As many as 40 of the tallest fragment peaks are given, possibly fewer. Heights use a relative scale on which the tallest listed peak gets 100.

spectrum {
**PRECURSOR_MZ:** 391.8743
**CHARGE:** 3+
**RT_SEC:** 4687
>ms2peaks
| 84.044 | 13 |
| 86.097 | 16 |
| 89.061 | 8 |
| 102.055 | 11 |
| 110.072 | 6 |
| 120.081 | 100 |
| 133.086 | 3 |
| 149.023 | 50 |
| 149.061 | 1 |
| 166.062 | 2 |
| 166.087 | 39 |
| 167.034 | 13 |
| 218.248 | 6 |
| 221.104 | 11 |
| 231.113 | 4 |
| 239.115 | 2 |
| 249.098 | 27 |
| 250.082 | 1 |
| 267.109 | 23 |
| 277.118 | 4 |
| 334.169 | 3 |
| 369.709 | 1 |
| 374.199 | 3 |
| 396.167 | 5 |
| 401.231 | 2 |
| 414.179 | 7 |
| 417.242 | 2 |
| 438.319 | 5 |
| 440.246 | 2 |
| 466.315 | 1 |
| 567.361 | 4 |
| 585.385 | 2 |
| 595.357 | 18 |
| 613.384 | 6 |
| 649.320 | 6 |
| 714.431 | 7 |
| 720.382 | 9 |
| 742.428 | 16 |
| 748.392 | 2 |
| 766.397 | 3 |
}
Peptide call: EHFPRVLEF
P(correct): 99%
Competing matches: -
PTMs: none | Theoretical neutral mass: 1172.5978 Da | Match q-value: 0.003 | From protein: TERF1-interacting nuclear factor 2 (TINF2, Q9BSI4) | Protein's organism: Homo sapiens | Neutral mass: 1172.601 Da
Peak labels: 84.044 = imm. E-H2O, 86.097 = imm. L/I, 102.055 = a1, 110.072 = imm. H, 120.081 = imm. F, 166.087 = y1, 239.115 = a2, 249.098 = b2-H2O, 267.109 = b2, 277.118 = y2-H2O, 334.169 = b5++, 396.167 = b3-H2O, 401.231 = internal FPR, 414.179 = b3, 440.246 = b7++, 466.315 = internal PRVL, 595.357 = internal PRVLE, 649.320 = b5-H2O, 742.428 = y6-H2O, 748.392 = b6-H2O, 766.397 = b6

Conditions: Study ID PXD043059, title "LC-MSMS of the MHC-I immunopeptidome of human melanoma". Sample organism: Homo sapiens. The sample: extract: MHC class I immunoprecipitated peptides. Proteolytic digestion was not part of the sample preparation. What were the spectra measured on? orbitrap.